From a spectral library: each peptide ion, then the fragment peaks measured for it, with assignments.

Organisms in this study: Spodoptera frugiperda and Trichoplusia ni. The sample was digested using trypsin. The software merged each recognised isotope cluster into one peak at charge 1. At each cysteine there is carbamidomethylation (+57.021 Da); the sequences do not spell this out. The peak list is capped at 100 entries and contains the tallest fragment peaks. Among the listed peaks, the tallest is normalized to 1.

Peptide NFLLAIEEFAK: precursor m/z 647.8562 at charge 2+
* 120.081 0.22 F immonium
* 129.102 0.03 y1-H2O+
* 130.065 0.05
* 147.113 0.04 y1+
* 157.134 0.03 internal LA-CO
* 175.087 0.07
* 185.128 0.05 internal LA
* 199.181 0.05 internal LL-CO
* 217.097 0.12
* 218.151 0.07 y2+
* 227.176 0.03 internal LL
* 233.165 0.05 internal FL-CO
* 234.124 0.91 a2+
* 243.133 0.01 internal IE
* 245.092 0.04 b2-NH3+
* 259.093 0.05 internal EE
* 261.160 0.03 internal FL
* 262.119 0.55 b2+
* 298.213 0.07 internal LLA
* 299.172 0.01
* 312.207 0.01
* 314.170 0.04 internal AIE
* 316.165 0.09
* 322.187 0.01
* 347.207 0.02 a3+
* 357.192 0.08 b3-H2O+
* 358.175 0.09 b3-NH3+
* 365.219 0.19 y3+
* 372.177 0.04 internal IEE
* 375.203 0.70 b3+
* 388.150 0.02 internal EEF-H2O
* 402.236 0.01
* 406.160 0.06 internal EEF
* 425.205 0.01
* 427.261 0.03
* 443.212 0.09 internal AIEE
* 459.188 0.01
* 476.251 0.04 y4-H2O+
* 477.195 0.02 internal EEFA
* 488.285 0.03 b4+
* 494.262 0.19 y4+
* 548.240 0.01
* 556.295 0.06
* 559.330 0.02 b5+
* 562.285 0.01
* 590.281 0.11
* 605.292 0.03 y5-H2O+
* 623.304 0.25 y5+
* 661.318 0.05
* 669.376 0.01
* 703.367 0.05
* 736.388 0.35 y6+
* 774.403 0.05
* 807.427 0.83 y7+
* 920.510 1.00 y8+
* 1033.593 0.69 y9+
* 1190.644 0.10
Match confidence: firm, 99%

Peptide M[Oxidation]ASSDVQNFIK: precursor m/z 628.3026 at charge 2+
* 120.081 0.02 F immonium
* 127.086 0.02
* 129.102 0.03 y1-H2O+
* 147.113 0.05 y1+
* 155.082 0.03 b2-CH4SO+
* 160.899 0.01
* 166.053 0.06
* 168.049 0.07
* 173.092 0.06
* 178.238 0.07
* 191.085 0.24 a2+
* 201.087 0.07
* 201.123 0.02
* 219.080 0.24 b2+
* 233.164 0.02
* 260.197 0.02 y2+
* 261.160 0.05
* 265.122 0.03
* 267.119 0.06
* 271.200 0.02
* 279.134 1.00
* 281.207 0.01
* 306.158 0.02
* 307.746 0.01
* 315.627 0.01
* 331.198 0.02
* 344.197 0.09
* 362.209 0.03
* 364.214 0.02
* 368.168 0.03
* 407.265 0.02 y3+
* 410.176 0.09
* 443.265 0.02
* 445.273 0.03
* 494.227 0.02
* 528.281 0.03
* 556.763 0.02
* 561.249 0.03
* 569.413 0.02
* 572.053 0.02
* 596.306 0.03 precursor-CH4SO++
* 596.799 0.02
* 649.363 0.02 y5+
* 660.309 0.02
* 666.269 0.05
* 779.363 0.02
* 787.373 0.02
* 789.365 0.02
* 864.453 0.03
* 950.507 0.07 y8+
* 1020.510 0.02 y9-NH3+
* 1037.530 0.08 y9+
* 1038.520 0.11
* 1108.555 0.02 y10+
Match confidence: firm, 99%

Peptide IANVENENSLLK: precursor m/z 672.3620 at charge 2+
* 129.102 0.05 y1-H2O+
* 130.087 0.05 y1-NH3+
* 136.075 0.03
* 136.698 0.04
* 137.318 0.04
* 144.513 0.05
* 147.113 0.09 y1+
* 157.133 0.17 a2+
* 175.118 0.07
* 185.128 0.29 b2+
* 185.164 0.06
* 186.087 0.05 internal AN
* 186.124 0.30 internal NV-CO
* 214.120 0.05 internal NV
* 230.579 0.04
* 260.196 0.06 y2+
* 270.144 0.07
* 274.188 0.09
* 299.171 0.38 b3+
* 314.172 0.29
* 337.132 0.05
* 345.213 0.08
* 370.250 0.07
* 427.254 0.10
* 667.274 0.07
* 668.300 0.06
* 703.394 0.06 y6+
* 758.366 0.09
* 766.351 0.11
* 817.445 0.33 y7+
* 928.460 0.08
* 946.488 1.00 y8+
* 999.501 0.07
* 1020.523 0.08
* 1045.550 0.33 y9+
* 1055.530 0.13
* 1072.528 0.08
* 1159.593 0.32 y10+
* 1199.553 0.06
* 1225.633 0.05
* 1230.641 0.26 y11+
* 1236.287 0.06
* 1305.688 0.07
Match confidence: firm, 99%

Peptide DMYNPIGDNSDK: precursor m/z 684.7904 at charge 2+
* 136.076 0.27 Y immonium
* 147.113 0.02 y1+
* 149.045 0.05
* 171.077 0.08
* 178.236 0.05
* 202.083 0.03
* 219.080 0.18 a2+
* 221.084 0.13
* 225.042 0.17
* 239.095 0.18
* 247.077 0.15 b2+
* 250.119 0.03
* 278.113 0.11
* 281.052 0.04
* 285.011 0.09
* 295.104 0.03
* 299.064 0.12
* 341.018 0.23
* 355.070 0.78
* 358.810 0.02
* 359.029 1.00
* 410.139 0.04 b3+
* 423.206 0.10 y8++
* 429.089 0.85
* 463.215 0.09 y4+
* 635.265 0.28 y6+
* 657.387 0.12
* 699.305 0.03
* 748.345 0.04 y7+
* 845.402 0.74 y8+
* 923.468 0.03
* 959.448 0.17 y9+
* 968.958 0.03
* 1122.497 0.03 y10+
* 1123.529 0.03
Match confidence: firm, 99%